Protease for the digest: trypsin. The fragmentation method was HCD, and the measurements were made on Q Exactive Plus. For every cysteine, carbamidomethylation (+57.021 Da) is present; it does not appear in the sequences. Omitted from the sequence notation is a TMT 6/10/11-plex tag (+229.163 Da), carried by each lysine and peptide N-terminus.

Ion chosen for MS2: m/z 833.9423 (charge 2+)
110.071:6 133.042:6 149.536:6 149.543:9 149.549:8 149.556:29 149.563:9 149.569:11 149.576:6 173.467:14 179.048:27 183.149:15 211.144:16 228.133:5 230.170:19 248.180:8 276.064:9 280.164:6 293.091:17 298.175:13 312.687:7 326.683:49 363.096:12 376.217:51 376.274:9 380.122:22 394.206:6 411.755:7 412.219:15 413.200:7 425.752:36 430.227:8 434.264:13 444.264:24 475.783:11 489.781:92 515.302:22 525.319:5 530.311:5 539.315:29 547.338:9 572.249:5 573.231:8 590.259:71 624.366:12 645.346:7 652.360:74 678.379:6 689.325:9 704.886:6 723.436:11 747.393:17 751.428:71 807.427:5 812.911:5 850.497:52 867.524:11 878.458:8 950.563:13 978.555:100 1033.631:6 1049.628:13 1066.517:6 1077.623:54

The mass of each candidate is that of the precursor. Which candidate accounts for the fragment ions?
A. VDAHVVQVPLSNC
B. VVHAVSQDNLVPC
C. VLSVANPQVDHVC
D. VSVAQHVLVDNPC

Select A (VDAHVVQVPLSNC). Count of matched b and y ions: 15 for A, 4 for B, 1 for C and 3 for D.

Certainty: secure, 99%
Marked peaks:
b7 978.555
b7++ 489.781
b4 652.360
y5 590.259
b5 751.428
b8 1077.623
b6 850.497
b6++ 425.752
b8++ 539.315
y1 179.048
b2 444.264
b3 515.302
y3 380.122
cleaved tag 230.170
y2 293.091
internal PL 211.144
internal PLSN 412.219
internal PL-CO 183.149
internal PLS 298.175
a7 950.563
a8 1049.628
a4 624.366
y3-NH3 363.096
a5 723.436
y6 689.325
y2-NH3 276.064
y5-NH3 573.231
immonium C(cam) 133.042
internal PLS-H2O 280.164
immonium H 110.071
b8-H2O++ 530.311
y5-H2O 572.249
internal VQ 228.133